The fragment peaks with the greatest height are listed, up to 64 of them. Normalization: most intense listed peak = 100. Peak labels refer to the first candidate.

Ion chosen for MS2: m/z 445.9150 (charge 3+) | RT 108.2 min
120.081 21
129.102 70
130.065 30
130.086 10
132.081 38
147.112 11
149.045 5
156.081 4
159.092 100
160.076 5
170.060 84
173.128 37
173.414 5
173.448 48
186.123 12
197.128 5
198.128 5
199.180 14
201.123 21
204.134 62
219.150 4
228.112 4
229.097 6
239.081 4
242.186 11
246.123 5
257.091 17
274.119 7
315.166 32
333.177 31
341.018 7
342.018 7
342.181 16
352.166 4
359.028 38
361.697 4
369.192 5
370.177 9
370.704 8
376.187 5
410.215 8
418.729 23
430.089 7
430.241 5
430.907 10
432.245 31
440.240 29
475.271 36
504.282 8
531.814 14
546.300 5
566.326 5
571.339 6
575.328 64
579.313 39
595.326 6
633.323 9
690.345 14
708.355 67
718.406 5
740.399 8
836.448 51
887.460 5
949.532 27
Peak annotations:
ion	m/z
y1 +K	147.11
y2 +G	204.13
y3 +E	333.18
y4 +V	432.25
y5 +F	579.31
y6 +E	708.36
y7 +K	836.45
y7²⁺	418.73
y8 +I	949.53
y8²⁺	475.27
y9²⁺ +I	531.81
y10²⁺ +S	575.33
b2 +WS	274.12
y1-H2O	129.10
y1-NH3	130.09
y2-H2O	186.12
y3-H2O	315.17
y6-H2O	690.35
y7-NH3²⁺	410.22
y10-H2O²⁺	566.33
b3-H2O	369.19
b6-NH3	740.40
b6-NH3²⁺	370.70
b7-NH3	887.46
a2	246.12
p-NH3³⁺	440.24
internal SI-CO	173.13
internal SI	201.12
internal IK	242.19
internal EFV	376.19
internal KEFV	504.28
immonium F	120.08
immonium W	159.09
Shortlist:
* WSIIKEFVEGK, very strong
Modifications: none; Calculated monoisotopic mass: 1334.7234 Da; Cleavages seen: 10 of 10; Taxon: Enterocloster citroniae; Order taken from the database: none

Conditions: Sample conditions: material: cell lysate; treatment: vehicle (DMSO); time: 4 h. The proteins were cleaved with trypsin. Spectra were acquired on Orbitrap Fusion.